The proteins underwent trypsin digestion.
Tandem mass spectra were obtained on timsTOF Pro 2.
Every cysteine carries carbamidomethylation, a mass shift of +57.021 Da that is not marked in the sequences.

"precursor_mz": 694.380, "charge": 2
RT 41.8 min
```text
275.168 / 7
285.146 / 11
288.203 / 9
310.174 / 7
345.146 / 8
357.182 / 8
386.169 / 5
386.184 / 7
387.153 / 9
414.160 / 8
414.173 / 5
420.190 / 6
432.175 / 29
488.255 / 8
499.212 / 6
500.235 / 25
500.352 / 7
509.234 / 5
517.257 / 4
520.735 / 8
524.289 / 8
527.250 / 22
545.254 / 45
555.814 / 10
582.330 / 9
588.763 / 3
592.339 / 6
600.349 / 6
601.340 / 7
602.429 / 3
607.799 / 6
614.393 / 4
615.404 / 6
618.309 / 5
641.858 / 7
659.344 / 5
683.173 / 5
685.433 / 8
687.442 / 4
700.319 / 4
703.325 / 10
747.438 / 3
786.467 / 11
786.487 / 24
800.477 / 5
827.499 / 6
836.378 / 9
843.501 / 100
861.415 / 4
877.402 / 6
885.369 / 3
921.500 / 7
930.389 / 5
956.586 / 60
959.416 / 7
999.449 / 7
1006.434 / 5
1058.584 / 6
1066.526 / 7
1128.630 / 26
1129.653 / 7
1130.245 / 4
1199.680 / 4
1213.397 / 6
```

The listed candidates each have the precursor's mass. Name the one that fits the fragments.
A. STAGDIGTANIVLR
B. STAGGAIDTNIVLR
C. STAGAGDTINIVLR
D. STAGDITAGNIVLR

The answer is A. Matched b and y ions by option: 13 for A, 6 for B, 6 for C and 10 for D.

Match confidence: 0.99
Peaks accounted for: 288.203 y2, 414.160 b5-18, 432.175 b5, 500.352 y4, 517.257 a6, 527.250 b6-18, 545.254 b6, 555.814 y11-18(2+), 600.349 y12(2+), 614.393 y5, 641.858 y13-18(2+), 685.433 y6, 703.325 b8, 786.487 y7, 843.501 y8, 956.586 y9, 1128.630 y11, 1199.680 y12